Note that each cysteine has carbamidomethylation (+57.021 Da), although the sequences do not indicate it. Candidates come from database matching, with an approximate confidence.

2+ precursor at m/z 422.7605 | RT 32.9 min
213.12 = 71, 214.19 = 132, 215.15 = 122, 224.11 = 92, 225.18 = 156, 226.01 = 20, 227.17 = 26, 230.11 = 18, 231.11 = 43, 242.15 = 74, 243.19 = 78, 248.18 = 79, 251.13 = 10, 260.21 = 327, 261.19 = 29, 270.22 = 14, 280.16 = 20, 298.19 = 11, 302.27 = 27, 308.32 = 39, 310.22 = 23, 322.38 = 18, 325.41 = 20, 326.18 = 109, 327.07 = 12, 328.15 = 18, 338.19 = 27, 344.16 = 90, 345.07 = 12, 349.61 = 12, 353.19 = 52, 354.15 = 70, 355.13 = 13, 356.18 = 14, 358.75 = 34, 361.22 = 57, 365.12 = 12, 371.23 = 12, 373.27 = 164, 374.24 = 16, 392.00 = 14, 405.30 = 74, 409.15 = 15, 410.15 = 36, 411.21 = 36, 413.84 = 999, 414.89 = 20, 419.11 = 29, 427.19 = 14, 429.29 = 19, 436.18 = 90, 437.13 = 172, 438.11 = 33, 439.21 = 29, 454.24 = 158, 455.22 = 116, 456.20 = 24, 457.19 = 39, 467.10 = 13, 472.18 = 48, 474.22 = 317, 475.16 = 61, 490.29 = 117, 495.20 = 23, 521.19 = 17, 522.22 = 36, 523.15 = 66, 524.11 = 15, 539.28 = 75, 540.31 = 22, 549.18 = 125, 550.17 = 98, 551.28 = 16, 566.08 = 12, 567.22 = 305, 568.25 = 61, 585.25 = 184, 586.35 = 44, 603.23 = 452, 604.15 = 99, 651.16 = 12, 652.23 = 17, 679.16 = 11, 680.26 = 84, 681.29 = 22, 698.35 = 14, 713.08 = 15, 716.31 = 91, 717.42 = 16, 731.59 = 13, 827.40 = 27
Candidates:
1. QLETLIK - 99%
Modifications: none
Elemental formula: C38H69N9O12
Precursor error: -0.1 ppm
Explained intensity: 60%
Backbone bonds with an ion: 5 of 6
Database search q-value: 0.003
Species: Bacillus subtilis
Measured neutral mass: 843.506 Da
Residues the ladder does not order: I6-K7
Annotation: 214.19 (a2), 224.11 (b2-H2O), 225.18 (b2-NH3), 243.19 (y2-NH3), 260.21 (y2), 353.19 (b3-H2O), 354.15 (b3-NH3), 373.27 (y3), 374.24 (y3 13C), 413.84 (p-H2O 2+), 454.24 (b4-H2O), 457.19 (y4-NH3), 472.18 (b4), 474.22 (y4), 475.16 (y4 13C), 567.22 (b5-H2O), 585.25 (b5), 603.23 (y5), 604.15 (y5 13C), 680.26 (b6-H2O), 716.31 (y6), 717.42 (y6 13C)

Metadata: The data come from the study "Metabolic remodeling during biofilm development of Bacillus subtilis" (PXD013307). The sample is from Bacillus subtilis subsp. subtilis NCIB 3610 = ATCC 6051 = DSM 10. Conditions of this sample: strain: NCIB 3610; material: pellicle biofilm cells; time: 32 h. Digestion protease: trypsin. Precursor fragmentation: HCD. Fragment tolerance: 0.5 m/z.